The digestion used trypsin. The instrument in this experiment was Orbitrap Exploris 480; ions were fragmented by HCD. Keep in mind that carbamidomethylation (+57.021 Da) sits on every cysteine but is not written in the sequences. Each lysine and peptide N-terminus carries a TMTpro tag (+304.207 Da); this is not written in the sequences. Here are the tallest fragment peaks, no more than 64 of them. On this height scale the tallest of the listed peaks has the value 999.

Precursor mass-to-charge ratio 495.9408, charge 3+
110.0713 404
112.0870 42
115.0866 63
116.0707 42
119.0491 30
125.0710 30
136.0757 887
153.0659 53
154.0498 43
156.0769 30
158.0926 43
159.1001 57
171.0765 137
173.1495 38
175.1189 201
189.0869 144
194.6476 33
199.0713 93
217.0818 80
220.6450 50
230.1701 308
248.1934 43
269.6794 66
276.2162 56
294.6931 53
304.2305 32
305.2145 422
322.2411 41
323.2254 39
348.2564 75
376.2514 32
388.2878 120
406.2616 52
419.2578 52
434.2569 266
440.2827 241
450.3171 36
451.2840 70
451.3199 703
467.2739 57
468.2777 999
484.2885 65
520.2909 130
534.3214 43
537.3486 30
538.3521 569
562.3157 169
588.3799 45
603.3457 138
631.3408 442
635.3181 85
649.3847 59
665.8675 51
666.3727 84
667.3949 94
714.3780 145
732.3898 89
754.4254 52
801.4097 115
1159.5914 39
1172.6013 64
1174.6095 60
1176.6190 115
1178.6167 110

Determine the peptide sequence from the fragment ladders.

Given a precursor m/z of 495.9408 and a charge of 3+, the neutral mass equals 1484.801 Da.

The y ions, taken from the C-terminus, build up from water plus a proton (19.018):
y1 451.3199: +432.3021 = K(+304.21)
y2 538.3521: +87.0322 = S
y3 667.3949: +129.0428 = E
y4 754.4254: +87.0305 = S
Intact peptide (MH+) less the final y ion: 731.38 = a stretch of undetermined residues

Reading the b ions from the N-terminus, with a proton (1.007) as the start:
b1 468.2777: +467.2704 = Y with the terminal +304.21
b2 631.3408: +163.0631 = Y
b3 732.3898: +101.0490 = T

The spectrum matches YYTSESK, whose calculated mass is 1484.801 Da.

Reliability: very strong
Peaks accounted for: 468.2777 [b1]; 136.0757 [imm(Y)]; 451.3199 [y1]; 538.3521 [y2]; 631.3408 [b2]; 305.2145 [intact tag]; 440.2827 [a1]; 714.3780 [b3-H2O]; 189.0869 [TS internal]; 603.3457 [a2]; 171.0765 [TS-H2O internal]; 801.4097 [b4-H2O]; 667.3949 [y3]; 199.0713 [SE-H2O internal]; 732.3898 [b3]; 217.0818 [SE internal]; 269.6794 [y2++]; 649.3847 [y3-H2O]; 754.4254 [y4]